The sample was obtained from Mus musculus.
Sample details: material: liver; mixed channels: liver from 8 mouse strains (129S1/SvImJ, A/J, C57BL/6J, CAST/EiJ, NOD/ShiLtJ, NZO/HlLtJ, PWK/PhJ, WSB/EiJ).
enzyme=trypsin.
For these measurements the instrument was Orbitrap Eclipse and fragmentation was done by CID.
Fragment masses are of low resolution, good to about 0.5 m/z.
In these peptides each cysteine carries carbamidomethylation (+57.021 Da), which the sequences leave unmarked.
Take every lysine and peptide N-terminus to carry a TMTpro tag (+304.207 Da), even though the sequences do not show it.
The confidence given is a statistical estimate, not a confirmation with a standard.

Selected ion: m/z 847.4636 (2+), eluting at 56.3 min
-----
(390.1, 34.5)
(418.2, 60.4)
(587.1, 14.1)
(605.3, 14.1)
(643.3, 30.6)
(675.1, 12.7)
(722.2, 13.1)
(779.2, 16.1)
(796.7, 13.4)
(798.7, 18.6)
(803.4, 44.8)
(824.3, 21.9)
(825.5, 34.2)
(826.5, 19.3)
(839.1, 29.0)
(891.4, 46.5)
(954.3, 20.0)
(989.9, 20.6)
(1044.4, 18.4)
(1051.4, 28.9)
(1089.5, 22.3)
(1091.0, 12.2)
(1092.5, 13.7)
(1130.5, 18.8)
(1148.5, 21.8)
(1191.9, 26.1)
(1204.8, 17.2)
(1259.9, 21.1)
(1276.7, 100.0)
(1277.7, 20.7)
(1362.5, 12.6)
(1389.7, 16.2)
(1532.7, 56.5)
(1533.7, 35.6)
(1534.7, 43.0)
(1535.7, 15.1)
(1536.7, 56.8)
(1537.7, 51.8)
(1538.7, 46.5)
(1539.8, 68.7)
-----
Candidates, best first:
#1 IQT[+27.9949]QPGYANTLR	toss-up, 40%
Measured neutral mass: 1692.913 Da
Labelled peaks: a1 = 390.1, b1 = 418.2, b3 = 675.1, b4 = 803.4, y8 = 891.4, a7 = 1092.5, y10-H2O = 1130.5, y10 = 1148.5, y11 = 1276.7, y11 isotope = 1277.7, b10-NH3 = 1389.7